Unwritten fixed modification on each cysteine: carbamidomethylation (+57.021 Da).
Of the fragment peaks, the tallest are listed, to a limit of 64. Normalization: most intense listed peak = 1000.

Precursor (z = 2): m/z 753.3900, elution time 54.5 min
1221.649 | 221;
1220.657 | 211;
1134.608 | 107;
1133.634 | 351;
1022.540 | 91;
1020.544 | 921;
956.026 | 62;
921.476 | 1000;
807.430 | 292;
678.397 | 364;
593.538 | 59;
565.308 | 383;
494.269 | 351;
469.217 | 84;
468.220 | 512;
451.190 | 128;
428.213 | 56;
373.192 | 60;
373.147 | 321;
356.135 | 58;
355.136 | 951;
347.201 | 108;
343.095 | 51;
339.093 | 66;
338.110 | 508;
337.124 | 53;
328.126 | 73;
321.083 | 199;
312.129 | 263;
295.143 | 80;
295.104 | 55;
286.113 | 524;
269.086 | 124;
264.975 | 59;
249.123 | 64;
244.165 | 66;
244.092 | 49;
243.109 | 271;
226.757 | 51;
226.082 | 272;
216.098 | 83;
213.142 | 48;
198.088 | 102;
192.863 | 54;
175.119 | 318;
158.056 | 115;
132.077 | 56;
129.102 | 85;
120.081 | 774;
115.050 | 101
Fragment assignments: F immonium 120.081; b1 158.056; y1 175.119; QS-H2O internal 198.088; QS internal 216.098; NE-H2O internal 226.082; NE internal 244.092; FT internal 249.123; b2-NH3 269.086; b2 286.113; y3 347.201; b3-H2O 355.136; b3 373.147; NELA internal 428.213; b4-H2O 468.220; y4 494.269; y5 565.308; y6 678.397; y7 807.430; y8 921.476; y9 1020.544; y10 1133.634; y11 1220.657
Proposed peptide: (+43.01)-NQSLVNELAFTAR [0.99]
Formula: C64H104N20O22
Calculated mass: 1504.7634 Da
Precursor mass error: +1.4 ppm
Bonds covered: 11 of 12
From protein: Delta(3,5)-Delta(2,4)-dienoyl-CoA isomerase, mitochondrial (ECH1, Q13011)
Measured neutral mass: 1504.765 Da

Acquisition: This one is from Homo sapiens. Sample conditions: material: lung tissue; clinical group: adjacent non-tumor lung; method: label-free LC-MS/MS, Q Exactive, basic reversed-phase fractionation; fraction: bRPLC fraction 08. The data were collected using HCD fragmentation.